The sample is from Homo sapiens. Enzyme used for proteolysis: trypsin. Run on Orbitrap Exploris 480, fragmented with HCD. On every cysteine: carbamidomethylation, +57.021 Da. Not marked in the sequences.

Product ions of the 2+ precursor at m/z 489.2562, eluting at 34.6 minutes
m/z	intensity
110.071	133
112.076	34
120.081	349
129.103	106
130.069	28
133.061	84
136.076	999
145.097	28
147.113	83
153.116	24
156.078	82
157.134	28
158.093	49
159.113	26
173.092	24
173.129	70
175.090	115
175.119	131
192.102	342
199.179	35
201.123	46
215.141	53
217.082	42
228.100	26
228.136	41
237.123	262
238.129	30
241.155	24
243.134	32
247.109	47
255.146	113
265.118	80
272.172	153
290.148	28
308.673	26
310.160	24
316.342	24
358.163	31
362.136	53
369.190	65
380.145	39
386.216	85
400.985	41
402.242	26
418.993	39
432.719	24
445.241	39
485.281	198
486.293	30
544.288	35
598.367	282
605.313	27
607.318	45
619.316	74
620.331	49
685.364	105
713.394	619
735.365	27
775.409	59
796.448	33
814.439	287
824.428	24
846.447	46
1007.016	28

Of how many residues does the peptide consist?
Its length is 8 residues.

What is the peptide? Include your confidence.
YTDLVNPR
Assignment confidence: 99%

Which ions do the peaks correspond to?
175.119 [y1]; 272.172 [y2]; 386.216 [y3]; 485.281 [y4]; 598.367 [y5]; 713.394 [y6]; 814.439 [y7]; 265.118 [b2]; 380.145 [b3]; 158.093 [y1-NH3]; 255.146 [y2-NH3]; 369.190 [y3-NH3]; 247.109 [b2-H2O]; 362.136 [b3-H2O]; 237.123 [a2]; 217.082 [int(TD)]; 136.076 [immonium Y]; 238.129 [a2 isotope]

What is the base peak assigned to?
Identity of m/z 136.076: immonium Y - the immonium ion of tyrosine.